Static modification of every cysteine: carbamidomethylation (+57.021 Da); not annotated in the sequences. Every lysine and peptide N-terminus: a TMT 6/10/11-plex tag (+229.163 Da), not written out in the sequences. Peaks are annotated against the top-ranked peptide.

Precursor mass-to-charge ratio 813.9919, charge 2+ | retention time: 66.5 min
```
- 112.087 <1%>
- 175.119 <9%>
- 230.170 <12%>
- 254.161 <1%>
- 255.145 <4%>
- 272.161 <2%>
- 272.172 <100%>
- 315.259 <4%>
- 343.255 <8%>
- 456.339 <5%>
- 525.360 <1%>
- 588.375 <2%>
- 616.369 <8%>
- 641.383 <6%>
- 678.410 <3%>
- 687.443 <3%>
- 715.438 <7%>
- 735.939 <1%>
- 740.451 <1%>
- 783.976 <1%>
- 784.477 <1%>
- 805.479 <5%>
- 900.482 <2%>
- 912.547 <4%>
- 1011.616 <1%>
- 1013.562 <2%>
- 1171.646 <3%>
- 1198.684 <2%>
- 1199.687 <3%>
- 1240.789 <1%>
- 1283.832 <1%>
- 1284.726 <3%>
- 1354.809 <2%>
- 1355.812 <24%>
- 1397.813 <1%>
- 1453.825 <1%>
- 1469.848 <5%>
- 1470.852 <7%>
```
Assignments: 175.119: y1 +R, 272.172: y2 +P, 912.547: y6, 1011.616: y7 +V, 1171.646: y8 +C, 1284.726: y9 +L, 343.255: b1 +L, 456.339: b2 +L, 616.369: b3 +C, 715.438: b4 +V, 1240.789: b7 +PAK, 1355.812: b8 +D, 678.410: b8²⁺, 254.161: y2-H2O, 255.145: y2-NH3, 315.259: a1, 588.375: a3, 687.443: a4, 805.479: precursor-NH3²⁺, 641.383: int. PAKD, 112.087: Imm-R-NH3, 230.170: tag ion
Putative peptide: LLCVPAKDPR, probability 0.99
Modified residues: only the fixed ones | Chemical formula: C67[13C]8H129N17[15N]2O18S | Monoisotopic mass: 1625.9693 Da | Share of listed intensity explained: 87% | Bond coverage: 7 of 9 | Measured neutral mass: 1625.969 Da

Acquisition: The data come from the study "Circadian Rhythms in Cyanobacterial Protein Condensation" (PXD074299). Species sampled: Synechococcus elongatus PCC 7942 = FACHB-805. Experimental condition: strain: PCC 7942; time: dusk; extract: insoluble pellet fraction. The proteins had been digested by trypsin. Fragmentation: HCD; instrument: Orbitrap Fusion Lumos.